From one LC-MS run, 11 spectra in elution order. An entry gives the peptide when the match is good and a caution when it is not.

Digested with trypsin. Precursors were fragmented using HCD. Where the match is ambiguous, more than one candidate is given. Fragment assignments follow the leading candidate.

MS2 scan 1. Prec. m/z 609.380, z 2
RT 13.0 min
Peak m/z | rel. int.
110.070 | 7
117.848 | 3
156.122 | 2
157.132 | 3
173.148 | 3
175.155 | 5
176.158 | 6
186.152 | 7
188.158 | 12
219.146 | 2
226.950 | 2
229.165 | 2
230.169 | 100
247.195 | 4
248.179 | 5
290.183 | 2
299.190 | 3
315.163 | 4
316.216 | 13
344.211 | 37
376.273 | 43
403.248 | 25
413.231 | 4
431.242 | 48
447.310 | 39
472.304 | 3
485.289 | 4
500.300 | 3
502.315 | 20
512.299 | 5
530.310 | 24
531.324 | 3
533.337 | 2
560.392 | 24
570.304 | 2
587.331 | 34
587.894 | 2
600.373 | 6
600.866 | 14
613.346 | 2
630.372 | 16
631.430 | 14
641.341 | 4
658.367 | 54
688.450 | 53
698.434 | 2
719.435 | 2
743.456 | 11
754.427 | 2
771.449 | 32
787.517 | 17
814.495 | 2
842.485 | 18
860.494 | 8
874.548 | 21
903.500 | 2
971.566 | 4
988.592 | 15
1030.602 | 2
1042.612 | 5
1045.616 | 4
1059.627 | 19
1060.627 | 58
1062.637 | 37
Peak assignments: y1 +K[TMT6plex] = 376.273, y2 +A = 447.310, y3 +L = 560.392, y4 +A = 631.430, y4++ = 316.216, y5 +G = 688.450, y6 +V = 787.517, y7 +S = 874.548, b1 +[TMT6plex]-N = 344.211, b2 +S = 431.242, b3 +V = 530.310, b4 +G = 587.331, b5 +A = 658.367, b6 +L = 771.449, b7 +A = 842.485, b2-H2O = 413.231, b3-H2O = 512.299, b4-NH3 = 570.304, b5-NH3 = 641.341, b6-NH3 = 754.427, a2 = 403.248, a3 = 502.315, a5 = 630.372, a6 = 743.456, a7 = 814.495, parent-H2O++ = 600.373, parent-NH3++ = 600.866, int(SVGA) = 315.163, tag ion = 230.169
Interpretation: [TMT6plex]-NSVGALAK[TMT6plex] [very high]
Bonds covered: 7 of 7; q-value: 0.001; Peptide ends: one end was not made by the enzyme; Order not shown by the fragments: none

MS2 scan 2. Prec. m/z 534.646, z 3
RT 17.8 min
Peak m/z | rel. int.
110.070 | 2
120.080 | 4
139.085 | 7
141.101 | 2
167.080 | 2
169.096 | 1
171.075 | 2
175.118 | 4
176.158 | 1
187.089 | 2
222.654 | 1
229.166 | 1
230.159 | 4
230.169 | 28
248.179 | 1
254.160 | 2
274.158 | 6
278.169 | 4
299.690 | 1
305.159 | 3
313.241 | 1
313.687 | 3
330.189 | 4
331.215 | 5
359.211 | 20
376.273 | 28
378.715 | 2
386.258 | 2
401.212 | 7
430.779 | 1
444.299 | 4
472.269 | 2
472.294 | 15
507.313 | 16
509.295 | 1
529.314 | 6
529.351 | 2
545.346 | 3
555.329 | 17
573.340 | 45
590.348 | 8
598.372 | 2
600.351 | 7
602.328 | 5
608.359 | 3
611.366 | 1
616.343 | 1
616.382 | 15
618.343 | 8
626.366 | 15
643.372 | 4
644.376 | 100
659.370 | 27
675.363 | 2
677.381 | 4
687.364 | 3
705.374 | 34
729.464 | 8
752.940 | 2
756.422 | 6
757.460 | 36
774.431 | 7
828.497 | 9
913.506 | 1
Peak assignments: y1 +K[TMT6plex] = 376.273, y2 +M = 507.313, y2++ = 254.160, y3 +T = 608.359, y4 +S[Dehydrated] = 677.381, y5 +P = 774.431, b1 +[TMT6plex]-E = 359.211, b2 +I = 472.294, b3 +T = 573.340, b4 +A = 644.376, b5 +L = 757.460, b6 +A = 828.497, y3-H2O = 590.348, y4-H2O = 659.370, y4-H2O++ = 330.189, y5-H2O = 756.422, y5-H2O++ = 378.715, b3-H2O = 555.329, b4-H2O = 626.366, a1 = 331.215, a2 = 444.299, a3 = 545.346, a4 = 616.382, a5 = 729.464, int(PS[Dehydrated]-CO) = 139.085, int(AP-CO) = 141.101, int(PS[Dehydrated]) = 167.080, int(AP) = 169.096, int(S[Dehydrated]T) = 171.075, tag ion = 230.169
Interpretation: [TMT6plex]-EITALAPS[Dehydrated]TMK[TMT6plex] [low] / [TMT6plex]-EITALAPST[Dehydrated]MK[TMT6plex] [very low]
The site of the modification is ambiguous.

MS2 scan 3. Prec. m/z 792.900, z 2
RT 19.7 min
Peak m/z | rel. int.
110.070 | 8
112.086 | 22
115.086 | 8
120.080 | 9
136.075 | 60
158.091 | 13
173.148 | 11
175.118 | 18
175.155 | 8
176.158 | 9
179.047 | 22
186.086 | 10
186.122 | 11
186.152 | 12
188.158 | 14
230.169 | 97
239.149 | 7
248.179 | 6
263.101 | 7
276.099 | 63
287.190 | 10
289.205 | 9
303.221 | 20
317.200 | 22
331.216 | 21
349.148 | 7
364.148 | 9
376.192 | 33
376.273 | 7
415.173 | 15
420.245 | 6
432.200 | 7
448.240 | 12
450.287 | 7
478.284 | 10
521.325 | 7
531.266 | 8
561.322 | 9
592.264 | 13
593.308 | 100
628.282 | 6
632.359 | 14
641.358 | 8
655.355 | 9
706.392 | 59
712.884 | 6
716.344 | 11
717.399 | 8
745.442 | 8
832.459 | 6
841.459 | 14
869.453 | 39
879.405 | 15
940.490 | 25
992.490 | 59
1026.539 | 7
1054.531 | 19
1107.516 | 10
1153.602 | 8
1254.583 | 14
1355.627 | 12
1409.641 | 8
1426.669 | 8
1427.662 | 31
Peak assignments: y1 +C[Carbamidomethyl] = 179.047, y2 +P = 276.099, y3 +R = 432.200, y4 +V = 531.266, y6 +AN = 716.344, y7 +Y = 879.405, y8 +L = 992.490, y9 +D = 1107.516, y10 +F = 1254.583, b1 +[TMT6plex]-T = 331.216, b2 +F = 478.284, b3 +D = 593.308, b4 +L = 706.392, b5 +Y = 869.453, b6 +A = 940.490, b7 +N = 1054.531, b8 +V = 1153.602, b9++ +R = 655.355, y3-NH3 = 415.173, y5-NH3 = 628.282, a1 = 303.221, a2 = 450.287, a5 = 841.459, a7 = 1026.539, int(AN-CO) = 158.091, int(AN) = 186.086, int(FD) = 263.101, int(YAN) = 349.148, immonium R-NH3 = 112.086, immonium F = 120.080, immonium Y = 136.075, tag ion = 230.169
Interpretation: [TMT6plex]-TFDLYANVRPC[Carbamidomethyl] [very high]
Bonds covered: 10 of 10; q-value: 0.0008; Peptide ends: one end was not made by the enzyme; Order not shown by the fragments: none

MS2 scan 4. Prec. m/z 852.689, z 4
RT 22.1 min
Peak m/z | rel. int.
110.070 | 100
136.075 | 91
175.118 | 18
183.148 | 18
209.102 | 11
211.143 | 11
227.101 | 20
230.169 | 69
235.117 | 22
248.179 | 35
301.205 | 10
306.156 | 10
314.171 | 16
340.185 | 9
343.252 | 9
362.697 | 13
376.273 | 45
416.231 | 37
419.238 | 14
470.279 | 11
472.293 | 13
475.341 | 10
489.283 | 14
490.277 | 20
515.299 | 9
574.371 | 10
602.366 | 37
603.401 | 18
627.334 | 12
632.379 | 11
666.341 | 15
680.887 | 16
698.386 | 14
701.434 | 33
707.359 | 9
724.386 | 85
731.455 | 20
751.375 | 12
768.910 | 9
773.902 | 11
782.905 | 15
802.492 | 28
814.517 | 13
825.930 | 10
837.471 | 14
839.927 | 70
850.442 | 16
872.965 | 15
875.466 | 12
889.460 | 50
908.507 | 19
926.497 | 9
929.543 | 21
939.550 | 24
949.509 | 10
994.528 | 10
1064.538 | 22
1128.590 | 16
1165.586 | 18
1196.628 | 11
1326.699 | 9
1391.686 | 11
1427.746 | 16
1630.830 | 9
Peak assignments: y1 +R = 175.118, y2 +M = 306.156, y3 +I = 419.238, y4 +A = 490.277, y5 +H = 627.334, y5++ = 314.171, y6 +P = 724.386, y6++ = 362.697, y7 +L = 837.471, y8 +A = 908.507, y10 +GY = 1128.590, y14 = 1630.830, b3 +[TMT6plex]-TTG = 489.283, b4 +I = 602.366, b5 +V = 701.434, b6 +L = 814.517, b7 +D = 929.543, b12 = 1326.699, b13 +T = 1427.746, b14++ +H = 782.905, b15++ +N = 839.927, b16++ +V = 889.460, b18++ +PI = 994.528, y6-NH3 = 707.359, b14-H2O++ = 773.902, a4 = 574.371, int(PI-CO) = 183.148, int(HA) = 209.102, int(PI) = 211.143, int(PH) = 235.117, immonium H = 110.070, immonium Y = 136.075, tag ion = 230.169
Interpretation: [TMT6plex]-TTGIVLDS[Dehydrated]GDGVTHNVPIYEGYALPHAIMR [low] / [TMT6plex]-TTGIVLDSGD[Dehydrated]GVTHNVPIYEGYALPHAIMR [very low] / [TMT6plex]-TTGIVLDSGDGVT[Dehydrated]HNVPIYEGYALPHAIMR [very low]
The site of the modification is ambiguous.

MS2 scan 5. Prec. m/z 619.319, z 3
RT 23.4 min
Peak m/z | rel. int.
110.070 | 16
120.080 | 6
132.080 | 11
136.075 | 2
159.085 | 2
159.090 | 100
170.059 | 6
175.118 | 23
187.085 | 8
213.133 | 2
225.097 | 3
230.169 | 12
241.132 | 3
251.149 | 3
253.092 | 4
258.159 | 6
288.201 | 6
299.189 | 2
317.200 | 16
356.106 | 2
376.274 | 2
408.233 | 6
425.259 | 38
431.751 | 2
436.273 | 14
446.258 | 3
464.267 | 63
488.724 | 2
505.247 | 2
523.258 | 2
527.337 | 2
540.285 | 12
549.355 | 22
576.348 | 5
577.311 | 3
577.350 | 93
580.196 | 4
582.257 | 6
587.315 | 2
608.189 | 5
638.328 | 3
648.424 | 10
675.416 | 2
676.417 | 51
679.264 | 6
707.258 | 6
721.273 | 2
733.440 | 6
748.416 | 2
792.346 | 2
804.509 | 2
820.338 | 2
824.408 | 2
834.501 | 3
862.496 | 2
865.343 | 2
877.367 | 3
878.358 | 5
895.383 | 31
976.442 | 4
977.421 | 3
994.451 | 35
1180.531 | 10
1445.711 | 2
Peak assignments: y1 +R = 175.118, y2 +L = 288.201, y3 +H = 425.259, y3++ = 213.133, y4 +D = 540.285, y7 +N[Ammonia-loss]EE = 895.383, y8 +V = 994.451, y9 +W = 1180.531, b1 +[TMT6plex]-S = 317.200, b2 +F = 464.267, b3 +L = 577.350, b4 +V = 676.417, b5 +W = 862.496, y3-NH3 = 408.233, y4-NH3 = 523.258, y7-H2O = 877.367, y7-NH3 = 878.358, y8-H2O = 976.442, y8-NH3 = 977.421, y8-H2O++ = 488.724, y9-NH3++ = 582.257, b2-H2O = 446.258, a2 = 436.273, a3 = 549.355, a4 = 648.424, a5 = 834.501, int(DH-CO) = 225.097, int(HL) = 251.149, int(DH) = 253.092, int(N[Ammonia-loss]EE) = 356.106, immonium H = 110.070, immonium F = 120.080, immonium W = 159.090, tag ion = 230.169
Interpretation: [TMT6plex]-SFLVWVN[Ammonia-loss]EEDHLR [moderate]

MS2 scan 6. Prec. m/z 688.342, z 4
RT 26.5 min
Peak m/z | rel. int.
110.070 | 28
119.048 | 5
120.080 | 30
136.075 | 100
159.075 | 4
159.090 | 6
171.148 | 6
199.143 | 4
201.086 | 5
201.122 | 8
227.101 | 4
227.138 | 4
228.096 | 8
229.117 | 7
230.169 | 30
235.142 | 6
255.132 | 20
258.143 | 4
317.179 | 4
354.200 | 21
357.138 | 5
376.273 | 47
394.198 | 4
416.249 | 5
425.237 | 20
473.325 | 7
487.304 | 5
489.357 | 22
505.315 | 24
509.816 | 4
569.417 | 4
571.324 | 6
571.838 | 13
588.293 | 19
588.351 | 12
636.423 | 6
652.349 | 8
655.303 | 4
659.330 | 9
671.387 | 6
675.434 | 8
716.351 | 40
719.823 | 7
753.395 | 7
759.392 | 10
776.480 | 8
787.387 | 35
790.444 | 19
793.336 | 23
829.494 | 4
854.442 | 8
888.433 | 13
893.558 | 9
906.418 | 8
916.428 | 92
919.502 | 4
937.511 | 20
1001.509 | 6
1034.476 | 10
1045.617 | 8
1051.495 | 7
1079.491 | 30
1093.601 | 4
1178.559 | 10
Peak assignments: y1 +K[TMT6plex] = 376.273, y2 +E = 505.315, b1 +[TMT6plex]-W = 416.249, b3 +GD = 588.293, b4 +A = 659.330, b5 +G = 716.351, b6 +A = 787.387, b7 +E = 916.428, b8 +Y = 1079.491, b9 +V = 1178.559, y2-H2O = 487.304, a6 = 759.392, a7 = 888.433, a8 = 1051.495, int(TG) = 159.075, int(VV-CO) = 171.148, int(VV) = 199.143, int(AE) = 201.086, int(VE-CO) = 201.122, int(VE) = 229.117, immonium F = 120.080, immonium Y = 136.075, immonium W = 159.090, tag ion = 230.169
Interpretation: [TMT6plex]-WGDAGAEYVVESTGNFTTMEK[TMT6plex] [high]
Bonds covered: 10 of 20; Order not shown by the fragments: G2-D3, V10-M19

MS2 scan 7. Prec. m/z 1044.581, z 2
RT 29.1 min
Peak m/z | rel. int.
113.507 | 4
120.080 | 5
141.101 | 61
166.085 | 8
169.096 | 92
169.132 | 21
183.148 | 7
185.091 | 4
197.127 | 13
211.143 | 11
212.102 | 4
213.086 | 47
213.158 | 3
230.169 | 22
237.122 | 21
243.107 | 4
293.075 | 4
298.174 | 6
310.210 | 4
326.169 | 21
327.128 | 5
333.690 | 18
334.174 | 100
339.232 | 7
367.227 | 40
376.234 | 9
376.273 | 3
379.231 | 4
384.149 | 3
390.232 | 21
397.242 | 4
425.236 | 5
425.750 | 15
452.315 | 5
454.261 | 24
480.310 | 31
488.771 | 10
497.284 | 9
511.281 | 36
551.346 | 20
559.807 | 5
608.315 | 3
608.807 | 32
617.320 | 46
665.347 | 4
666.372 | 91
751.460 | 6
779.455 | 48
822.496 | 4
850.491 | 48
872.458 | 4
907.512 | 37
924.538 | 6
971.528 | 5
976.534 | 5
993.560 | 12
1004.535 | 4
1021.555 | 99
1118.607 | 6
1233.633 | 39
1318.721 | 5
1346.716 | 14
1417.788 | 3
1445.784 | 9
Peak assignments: y1 +F = 166.085, y2 +A = 237.122, y3 +P = 334.174, b1 +[TMT6plex]-H = 367.227, b2 +I = 480.310, b3 +A = 551.346, b4 +D = 666.372, b5 +L = 779.455, b6 +A = 850.491, b7 +G = 907.512, b8 +N = 1021.555, b9 +P = 1118.607, b9++ = 559.807, b10 +D = 1233.633, b10++ = 617.320, b11 +L = 1346.716, b12 +V = 1445.784, b8-NH3 = 1004.535, b10-H2O++ = 608.315, b10-NH3++ = 608.807, b11-NH3++ = 665.347, a1 = 339.232, a2 = 452.315, a5 = 751.460, a6 = 822.496, a8 = 993.560, a11 = 1318.721, a12 = 1417.788, int(PA-CO) = 141.101, int(PA) = 169.096, int(PV-CO) = 169.132, int(LP-CO) = 183.148, int(PD-CO) = 185.091, int(PV) = 197.127, int(LP) = 211.143, int(NP) = 212.102, int(PD) = 213.086, int(LV) = 213.158, int(AGN) = 243.107, int(VLP) = 310.210, int(PDL) = 326.169, int(NPD) = 327.128, int(GNPD) = 384.149, int(PDLV) = 425.236, immonium F = 120.080, tag ion = 230.169
Interpretation: [TMT6plex]-HIADLAGNPDLVLPVPAF [very high]
Bonds covered: 15 of 17; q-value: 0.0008; Peptide ends: one end was not made by the enzyme; Order not shown by the fragments: L13-V15

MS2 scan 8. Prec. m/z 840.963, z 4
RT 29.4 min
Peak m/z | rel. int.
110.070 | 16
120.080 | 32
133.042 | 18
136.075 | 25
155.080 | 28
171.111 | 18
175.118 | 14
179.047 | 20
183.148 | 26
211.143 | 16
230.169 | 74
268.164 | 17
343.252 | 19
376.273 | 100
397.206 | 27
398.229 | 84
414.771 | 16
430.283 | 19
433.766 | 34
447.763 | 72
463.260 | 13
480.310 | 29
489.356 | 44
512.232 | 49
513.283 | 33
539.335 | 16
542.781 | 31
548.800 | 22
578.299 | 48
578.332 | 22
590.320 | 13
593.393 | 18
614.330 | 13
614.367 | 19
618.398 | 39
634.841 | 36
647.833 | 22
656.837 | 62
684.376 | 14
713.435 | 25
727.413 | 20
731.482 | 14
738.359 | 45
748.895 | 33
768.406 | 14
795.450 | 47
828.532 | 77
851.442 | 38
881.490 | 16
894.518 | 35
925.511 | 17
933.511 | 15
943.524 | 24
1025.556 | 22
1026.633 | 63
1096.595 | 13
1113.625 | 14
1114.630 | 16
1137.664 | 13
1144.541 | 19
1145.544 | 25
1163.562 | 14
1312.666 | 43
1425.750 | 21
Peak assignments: y1 +K[TMT6plex] = 376.273, y2 +L = 489.356, y3 +E = 618.398, y4 +L = 731.482, y5 +P = 828.532, y5++ = 414.771, y7 +PT = 1026.633, b1 +[TMT6plex]-I = 343.252, b2 +H = 480.310, b3 +I = 593.393, b5 +SD = 795.450, b5++ = 398.229, b6 +V = 894.518, b6++ = 447.763, b7 +M = 1025.556, b7++ = 513.283, b8 +A = 1096.595, b8++ = 548.800, b10 +TD = 1312.666, b10++ = 656.837, b11 +L = 1425.750, y8-NH3 = 1137.664, b9-H2O++ = 590.320, b10-H2O++ = 647.833, int(PG) = 155.080, int(GL) = 171.111, int(LP-CO) = 183.148, int(LP) = 211.143, int(LPG) = 268.164, int(PGLE) = 397.206, int(PGLED) = 512.232, immonium H = 110.070, tag ion = 230.169
Interpretation: [TMT6plex]-IHISDVMATDLPGLEDLGVQPTPLELK[TMT6plex] with an M+1 precursor [very high]
Bonds covered: 15 of 26; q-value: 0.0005; Order not shown by the fragments: S4-D5, T9-D10, P12-Q20, P21-T22

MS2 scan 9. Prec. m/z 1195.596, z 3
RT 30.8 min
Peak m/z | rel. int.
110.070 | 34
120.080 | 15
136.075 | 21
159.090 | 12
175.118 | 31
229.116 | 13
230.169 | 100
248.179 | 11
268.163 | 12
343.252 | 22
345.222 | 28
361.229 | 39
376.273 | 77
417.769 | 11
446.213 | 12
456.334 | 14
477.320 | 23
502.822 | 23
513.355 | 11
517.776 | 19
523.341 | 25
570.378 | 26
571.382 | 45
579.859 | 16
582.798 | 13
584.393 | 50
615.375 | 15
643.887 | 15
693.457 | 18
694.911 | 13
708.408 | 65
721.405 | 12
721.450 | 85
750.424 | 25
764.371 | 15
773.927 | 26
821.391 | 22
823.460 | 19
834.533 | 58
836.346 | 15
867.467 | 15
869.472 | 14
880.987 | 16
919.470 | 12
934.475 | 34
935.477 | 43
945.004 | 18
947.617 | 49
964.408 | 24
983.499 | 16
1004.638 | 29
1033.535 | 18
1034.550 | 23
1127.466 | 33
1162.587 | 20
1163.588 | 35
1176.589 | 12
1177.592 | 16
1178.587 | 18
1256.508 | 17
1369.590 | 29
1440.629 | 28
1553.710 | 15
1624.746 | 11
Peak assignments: y1 +R = 175.118, y3 +VA = 345.222, y7 = 836.346, y9 +GA = 964.408, y10 +Y = 1127.466, y11 +E = 1256.508, y12 +L = 1369.590, y13 +A = 1440.629, y14 +L = 1553.710, y15 +A = 1624.746, b1 +[TMT6plex]-I = 343.252, b2 +L = 456.334, b3 +G = 513.355, b4 +A = 584.393, b5 +H = 721.450, b5++ = 361.229, b6 +I = 834.533, b6++ = 417.769, b7 +L = 947.617, b8 +G = 1004.638, b8++ = 502.822, b10++ +PG = 579.859, b11++ +A = 615.375, b12++ +G = 643.887, b13++ +E = 708.408, b14++ +M = 773.927, b15++ +V = 823.460, b17++ +NE = 945.004, a5 = 693.457, int(LGP) = 268.163, immonium H = 110.070, immonium Y = 136.075, tag ion = 230.169
Interpretation: [TMT6plex]-ILGAHILGPGAGEMVNEAALALEYGASC[Carbamidomethyl]EDVAR with an M+1 precursor [moderate] / [TMT6plex]-ILGAHILGPGAGEMVN[Deamidated]EAALALEYGASC[Carbamidomethyl]EDVAR [very low]
Either deamidation, or the instrument picked a heavier isotope.

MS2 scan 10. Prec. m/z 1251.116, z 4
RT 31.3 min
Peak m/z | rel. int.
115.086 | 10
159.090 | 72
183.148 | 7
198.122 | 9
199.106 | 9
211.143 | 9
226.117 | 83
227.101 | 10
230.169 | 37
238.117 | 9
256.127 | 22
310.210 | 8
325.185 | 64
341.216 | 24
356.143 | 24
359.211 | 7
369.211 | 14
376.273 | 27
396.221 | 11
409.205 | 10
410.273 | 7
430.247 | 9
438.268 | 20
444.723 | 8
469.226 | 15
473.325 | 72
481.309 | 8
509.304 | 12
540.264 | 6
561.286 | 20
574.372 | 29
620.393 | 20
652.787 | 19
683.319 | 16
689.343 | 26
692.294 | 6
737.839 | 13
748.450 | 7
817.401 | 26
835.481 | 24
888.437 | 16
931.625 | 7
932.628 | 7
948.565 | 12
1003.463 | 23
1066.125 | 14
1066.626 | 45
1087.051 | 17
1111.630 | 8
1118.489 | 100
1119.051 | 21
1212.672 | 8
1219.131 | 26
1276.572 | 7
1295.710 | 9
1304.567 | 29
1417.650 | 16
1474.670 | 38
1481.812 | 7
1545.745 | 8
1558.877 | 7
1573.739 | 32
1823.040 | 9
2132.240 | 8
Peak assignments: y1 +K[TMT6plex] = 376.273, y2 +P = 473.325, y3 +F = 620.393, y4 +Q = 748.450, y5 +S = 835.481, y6 +L = 948.565, y7 +Y = 1111.630, y8 +T = 1212.672, y17++ = 1119.051, b1 +[TMT6plex]-E = 359.211, b2 +A = 430.247, b3 +M = 561.286, b4 +Q = 689.343, b5 +Q = 817.401, b6 +A = 888.437, b7 +D = 1003.463, b8 +D = 1118.489, b9 +W = 1304.567, b10 +L = 1417.650, b11 +G = 1474.670, b12 +V = 1573.739, y9-CH4SO = 1295.710, y11-CH4SO = 1481.812, y17-CH4SO++ = 1087.051, a9 = 1276.572, a12 = 1545.745, int(PQ-CO) = 198.122, int(PE-CO) = 199.106, int(PQ) = 226.117, int(PE) = 227.101, int(VPQ) = 325.185, int(QVI) = 341.216, int(PEE) = 356.143, int(PQVI) = 438.268, int(PEEI) = 469.226, int(PQVIA) = 509.304, int(PEEIVD) = 683.319, int(PNVDEH) = 692.294, immonium W = 159.090, tag ion = 230.169
Interpretation: [TMT6plex]-EAMQQADDWLGVPQVIAPEEIVDPNVDEHSVM[Oxidation]TYLSQFPK[TMT6plex] with an M+1 precursor [low] / [TMT6plex]-EAMQQADDWLGVPQVIAPEEIVDP[Oxidation]NVDEHSVMTYLSQFPK[TMT6plex] with an M+1 precursor [very low] / [TMT6plex]-EAMQQADDWLGVPQVIAPEEIVDPNVDEH[Oxidation]SVMTYLSQFPK[TMT6plex] with an M+1 precursor [very low]
The site of the modification is ambiguous.

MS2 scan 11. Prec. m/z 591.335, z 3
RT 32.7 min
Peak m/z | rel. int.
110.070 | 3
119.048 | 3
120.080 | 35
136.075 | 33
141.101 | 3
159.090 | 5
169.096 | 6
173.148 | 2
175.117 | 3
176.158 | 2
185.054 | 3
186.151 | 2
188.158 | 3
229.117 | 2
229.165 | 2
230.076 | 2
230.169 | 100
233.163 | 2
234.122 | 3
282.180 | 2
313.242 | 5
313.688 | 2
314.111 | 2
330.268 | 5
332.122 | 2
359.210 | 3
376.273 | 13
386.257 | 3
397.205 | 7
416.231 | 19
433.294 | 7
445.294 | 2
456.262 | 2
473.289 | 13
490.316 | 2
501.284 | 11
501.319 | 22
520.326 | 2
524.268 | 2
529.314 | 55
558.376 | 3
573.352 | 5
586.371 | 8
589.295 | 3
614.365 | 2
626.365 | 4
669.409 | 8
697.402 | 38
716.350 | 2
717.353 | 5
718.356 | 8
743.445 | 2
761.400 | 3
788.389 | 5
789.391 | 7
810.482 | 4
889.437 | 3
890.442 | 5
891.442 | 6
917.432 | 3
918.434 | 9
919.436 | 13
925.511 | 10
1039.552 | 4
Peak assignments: y1 +K[TMT6plex] = 376.273, y2 +D[Dehydrated] = 473.289, y3 +L = 586.371, b1 +[TMT6plex]-E = 359.210, b2 +G = 416.231, b3 +I = 529.314, b4 +P = 626.365, b5 +A = 697.402, b6 +L = 810.482, b7 +D = 925.511, b8 +N = 1039.552, y2-NH3 = 456.262, a3 = 501.319, a5 = 669.409, int(PA-CO) = 141.101, int(PA) = 169.096, int(LD) = 229.117, int(DN) = 230.076, int(IPA) = 282.180, int(PALD) = 397.205, immonium F = 120.080, tag ion = 230.169
Interpretation: [TMT6plex]-EGIPALDNFLD[Dehydrated]K[TMT6plex] [high]
Bonds covered: 11 of 11; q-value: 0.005; Order not shown by the fragments: none